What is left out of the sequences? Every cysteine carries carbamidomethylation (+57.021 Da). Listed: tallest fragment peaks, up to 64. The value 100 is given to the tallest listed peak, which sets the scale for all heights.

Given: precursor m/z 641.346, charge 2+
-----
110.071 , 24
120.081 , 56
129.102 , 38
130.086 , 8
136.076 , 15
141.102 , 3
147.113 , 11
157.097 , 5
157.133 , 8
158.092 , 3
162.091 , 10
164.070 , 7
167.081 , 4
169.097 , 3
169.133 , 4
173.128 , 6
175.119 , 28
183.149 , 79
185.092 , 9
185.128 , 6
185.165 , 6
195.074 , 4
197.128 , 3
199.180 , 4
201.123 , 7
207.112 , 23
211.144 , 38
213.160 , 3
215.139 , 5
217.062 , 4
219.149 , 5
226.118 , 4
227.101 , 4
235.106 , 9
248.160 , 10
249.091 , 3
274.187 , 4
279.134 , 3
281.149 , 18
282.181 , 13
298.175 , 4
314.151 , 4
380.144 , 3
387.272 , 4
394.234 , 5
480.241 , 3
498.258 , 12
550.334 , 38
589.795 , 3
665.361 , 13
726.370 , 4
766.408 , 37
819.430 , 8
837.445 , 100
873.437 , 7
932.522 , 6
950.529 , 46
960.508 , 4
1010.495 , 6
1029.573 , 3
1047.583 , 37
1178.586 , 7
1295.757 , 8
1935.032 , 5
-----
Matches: {"FSPLATDYIVR": "99%"}
PTMs: none
Neutral mass: 1280.677 Da
Fragment matches: 120.081 [imm. F] | 136.076 [imm. Y] | 157.097 [int SP-CO] | 157.133 [int LA-CO] | 158.092 [y1-NH3] | 167.081 [int SP-H2O] | 175.119 [y1] | 183.149 [int PL-CO] | 185.092 [int SP] | 185.128 [int LA] | 185.165 [int IV-CO] | 207.112 [a2] | 211.144 [int PL] | 213.160 [int IV] | 235.106 [b2] | 274.187 [y2] | 282.181 [int PLA] | 298.175 [int SPL] | 314.151 [b3-H2O] | 380.144 [int TDY] | 387.272 [y3] | 498.258 [int PLATD] | 550.334 [y4] | 665.361 [y5] | 766.408 [y6] | 819.430 [y7-H2O] | 837.445 [y7] | 932.522 [y8-H2O] | 950.529 [y8] | 1029.573 [y9-H2O] | 1047.583 [y9]

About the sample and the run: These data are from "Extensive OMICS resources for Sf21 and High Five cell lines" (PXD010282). Organisms in this study: Spodoptera frugiperda and Trichoplusia ni. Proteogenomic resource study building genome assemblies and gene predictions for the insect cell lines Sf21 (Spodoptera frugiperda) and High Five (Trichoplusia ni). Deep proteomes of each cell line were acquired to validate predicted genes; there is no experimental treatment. Sample conditions: strain: Sf21; material: cells; extract: tryptic peptides, high pH reversed-phase prefractionated; method: MaxQuant Andromeda peak list, HCD FTMS. The protease used was trypsin. Fragment m/z values are singly charged equivalents where a charge could be assigned, and as recorded otherwise.